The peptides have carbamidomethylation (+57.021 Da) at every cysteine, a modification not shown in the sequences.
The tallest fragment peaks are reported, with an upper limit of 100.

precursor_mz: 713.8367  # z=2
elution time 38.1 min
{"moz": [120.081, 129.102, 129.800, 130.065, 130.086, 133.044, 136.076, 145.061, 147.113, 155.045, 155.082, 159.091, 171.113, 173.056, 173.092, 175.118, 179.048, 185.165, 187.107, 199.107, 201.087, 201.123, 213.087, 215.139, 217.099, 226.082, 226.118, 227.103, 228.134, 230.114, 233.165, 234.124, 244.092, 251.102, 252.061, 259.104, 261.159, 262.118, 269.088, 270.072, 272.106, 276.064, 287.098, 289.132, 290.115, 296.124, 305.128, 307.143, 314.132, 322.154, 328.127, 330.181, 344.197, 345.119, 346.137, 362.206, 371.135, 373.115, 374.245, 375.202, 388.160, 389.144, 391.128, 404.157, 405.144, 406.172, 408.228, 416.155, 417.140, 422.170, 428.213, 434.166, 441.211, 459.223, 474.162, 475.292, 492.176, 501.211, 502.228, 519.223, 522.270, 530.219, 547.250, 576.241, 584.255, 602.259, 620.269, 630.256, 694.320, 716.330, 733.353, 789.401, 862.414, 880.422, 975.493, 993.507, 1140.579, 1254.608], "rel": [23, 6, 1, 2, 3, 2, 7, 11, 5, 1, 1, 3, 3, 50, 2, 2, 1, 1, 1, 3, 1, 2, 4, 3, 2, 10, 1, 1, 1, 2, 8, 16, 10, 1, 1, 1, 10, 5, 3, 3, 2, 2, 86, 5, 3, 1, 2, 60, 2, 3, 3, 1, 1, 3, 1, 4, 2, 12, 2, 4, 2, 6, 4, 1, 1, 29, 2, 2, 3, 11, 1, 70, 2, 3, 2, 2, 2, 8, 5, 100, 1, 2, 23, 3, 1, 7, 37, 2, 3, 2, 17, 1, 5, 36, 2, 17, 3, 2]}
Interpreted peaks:
ion	m/z
F immonium	120.081
y1-H2O	129.102
y1-NH3	130.086
C(cam) immonium	133.044
a1	145.061
y1	147.113
int TP-CO	171.113
b1	173.056
int TP	199.107
int PD	213.087
int LT	215.139
int FL-CO	233.165
int NF-CO	234.124
a2	259.104
int FL	261.159
int NF	262.118
b2-H2O	269.088
b2-NH3	270.072
int DC	276.064
b2	287.098
y2-H2O	289.132
y2-NH3	290.115
int TPD-H2O	296.124
y2	307.143
int TPD	314.132
int FLT-H2O	344.197
int FLT	362.206
int PDC	373.115
int LFL	374.245
int NFL	375.202
y3-H2O	404.157
y3-NH3	405.144
a3	406.172
int FLF	408.228
b3-H2O	416.155
b3-NH3	417.140
y3	422.170
b3	434.166
int TPDC	474.162
int LFLT	475.292
y4-H2O	501.211
y4	519.223
int NFLF	522.270
b4-NH3	530.219
b4	547.250
y5-H2O	602.259
y5	620.269
b5	694.320
y6-NH3	716.330
y6	733.353
y7-H2O	862.414
y7	880.422
y8-H2O	975.493
y8	993.507
y9	1140.579
y10	1254.608
Peptide matches: {"(+43.01)-ENFLFLTPDCK": "90%"}
Chemical formula: C64H95N15O20S
Calculated monoisotopic mass: 1425.6599 Da
Precursor mass error: -0.7 ppm
Intensity explained: 88%
Backbone bonds with an ion: 10 of 10
Species: Homo sapiens
Neutral mass: 1425.659 Da
Stretches of unproven order: none

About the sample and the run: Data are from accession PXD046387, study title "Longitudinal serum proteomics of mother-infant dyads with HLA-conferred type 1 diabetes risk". The specimen is from Homo sapiens. The sample: material: serum; clinical group: HLA-conferred type 1 diabetes risk; time: time of delivery. The protease used was trypsin. Spectra from Q Exactive HF, fragmentation method HCD.